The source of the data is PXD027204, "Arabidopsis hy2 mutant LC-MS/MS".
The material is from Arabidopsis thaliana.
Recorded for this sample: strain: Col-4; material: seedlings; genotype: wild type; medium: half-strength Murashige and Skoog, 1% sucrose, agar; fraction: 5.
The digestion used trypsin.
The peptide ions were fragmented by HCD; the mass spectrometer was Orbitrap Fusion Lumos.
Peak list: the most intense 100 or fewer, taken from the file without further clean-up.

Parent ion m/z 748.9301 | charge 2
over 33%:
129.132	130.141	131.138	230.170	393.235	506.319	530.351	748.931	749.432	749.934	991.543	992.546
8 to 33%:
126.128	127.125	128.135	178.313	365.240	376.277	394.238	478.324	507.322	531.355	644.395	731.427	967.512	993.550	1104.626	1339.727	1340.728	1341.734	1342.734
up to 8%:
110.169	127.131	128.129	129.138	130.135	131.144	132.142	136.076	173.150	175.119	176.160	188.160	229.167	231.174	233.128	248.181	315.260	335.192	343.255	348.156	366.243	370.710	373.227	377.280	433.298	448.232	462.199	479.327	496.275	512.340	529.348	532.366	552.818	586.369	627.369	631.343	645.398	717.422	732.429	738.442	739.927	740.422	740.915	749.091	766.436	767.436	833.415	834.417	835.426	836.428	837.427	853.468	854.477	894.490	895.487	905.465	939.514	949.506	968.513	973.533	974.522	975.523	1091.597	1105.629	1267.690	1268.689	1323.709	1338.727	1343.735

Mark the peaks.
precursor++ M+1 = 749.43, b1 = 393.24, precursor++ = 748.93, y7 = 991.54, b2 = 506.32, y3 = 530.35, whole tag = 230.17, y7 M+1 = 992.55, reporter ion = 131.14, reporter ion = 130.14, reporter ion = 129.13, precursor++ M+2 = 749.93, reporter ion = 126.13, reporter ion = 128.14, reporter ion = 127.13, a2 = 478.32, a1 = 365.24, b2 M+1 = 507.32, y1 = 376.28, y5 = 731.43, b1 M+1 = 394.24, y3 M+1 = 531.36, y8 = 1104.63, y4 = 644.40, b6 = 967.51, y7 M+2 = 993.55, y6 = 894.49, y8 M+1 = 1105.63, y2 = 433.30, b6 M+1 = 968.51, y7-NH3 = 974.52, a2 M+1 = 479.33, precursor-NH3++ = 740.42, y5 M+1 = 732.43, b5 = 853.47, b4 = 766.44, y6 M+1 = 895.49, immonium Y = 136.08, whole tag M+1 = 231.17, y7-H2O = 973.53, a1 M+1 = 366.24, y4 M+1 = 645.40, int(PYSN) = 462.20, y4-NH3 = 627.37, reporter ion = 130.14, reporter ion = 129.14, a4 = 738.44, y7-NH3 M+1 = 975.52, a6 = 939.51, precursor-H2O++ = 739.93, reporter ion = 127.13, y7++ = 496.28, y1 M+1 = 377.28, reporter ion = 128.13, reporter ion = 131.14, b4 M+1 = 767.44, b6-H2O = 949.51, int(PYS) = 348.16, b5 M+1 = 854.48, reporter ion M+1 = 132.14, y3-H2O = 512.34, y8++ = 552.82

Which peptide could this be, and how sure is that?
(tmt)-YIPYSNPGK(tmt) (prob. 99%)

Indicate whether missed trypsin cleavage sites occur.
No site was missed.